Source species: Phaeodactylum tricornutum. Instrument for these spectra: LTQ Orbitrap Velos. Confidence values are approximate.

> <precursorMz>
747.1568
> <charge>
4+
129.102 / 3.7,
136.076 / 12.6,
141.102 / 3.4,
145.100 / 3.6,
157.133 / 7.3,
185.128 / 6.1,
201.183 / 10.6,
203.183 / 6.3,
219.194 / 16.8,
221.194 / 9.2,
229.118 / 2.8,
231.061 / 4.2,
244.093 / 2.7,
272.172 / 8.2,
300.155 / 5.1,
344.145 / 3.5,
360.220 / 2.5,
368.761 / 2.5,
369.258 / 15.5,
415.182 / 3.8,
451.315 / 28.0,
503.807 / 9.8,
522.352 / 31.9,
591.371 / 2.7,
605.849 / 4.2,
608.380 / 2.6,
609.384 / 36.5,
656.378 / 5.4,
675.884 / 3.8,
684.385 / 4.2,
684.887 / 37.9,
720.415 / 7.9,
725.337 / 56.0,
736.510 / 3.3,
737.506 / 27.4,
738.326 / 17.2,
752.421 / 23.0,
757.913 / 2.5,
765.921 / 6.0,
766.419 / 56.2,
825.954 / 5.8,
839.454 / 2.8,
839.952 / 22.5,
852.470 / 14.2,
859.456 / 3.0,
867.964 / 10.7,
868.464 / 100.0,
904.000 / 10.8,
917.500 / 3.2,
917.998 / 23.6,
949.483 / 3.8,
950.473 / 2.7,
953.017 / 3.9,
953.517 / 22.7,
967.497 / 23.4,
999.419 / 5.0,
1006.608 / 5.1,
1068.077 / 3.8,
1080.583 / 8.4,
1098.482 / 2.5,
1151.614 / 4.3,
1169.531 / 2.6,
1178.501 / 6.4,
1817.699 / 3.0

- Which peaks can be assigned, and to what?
  451.32 = y1 +K[+304.2054] | 522.35 = y2 +A | 609.38 = y3 +S | 852.47 = y5 +DQ | 967.50 = y6 +D | 1080.58 = y7 +L | 1151.61 = y8 +A | 737.51 = b1 +[+304.2054]-K[+304.2054] | 369.26 = b1²⁺ | 1006.61 = b4 +PGD | 503.81 = b4²⁺ | 605.85 = b6²⁺ +FG | 656.38 = b7²⁺ +T | 684.89 = b8²⁺ +G | 766.42 = b9²⁺ +Y | 839.95 = b10²⁺ +F | 868.46 = b11²⁺ +G | 918.00 = b12²⁺ +V | 953.52 = b13²⁺ +A | 591.37 = y3-H2O | 720.42 = y4-NH3 | 360.22 = y4-H2O²⁺ | 949.48 = y6-H2O | 950.47 = y6-NH3 | 675.88 = b8-H2O²⁺ | 757.91 = b9-NH3²⁺ | 859.46 = b11-H2O²⁺ | 157.13 = int AL-CO | 185.13 = int AL | 229.12 = int LD | 231.06 = int DD | 244.09 = int DQ | 300.16 = int ALD | 344.15 = int LDD | 415.18 = int ALDD | 136.08 = Imm-Y

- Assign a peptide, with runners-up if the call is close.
    [+304.2054]-K[+304.2054]PGDFGTGYFGVALDDQSAK[+304.2054] (prob. 0.99)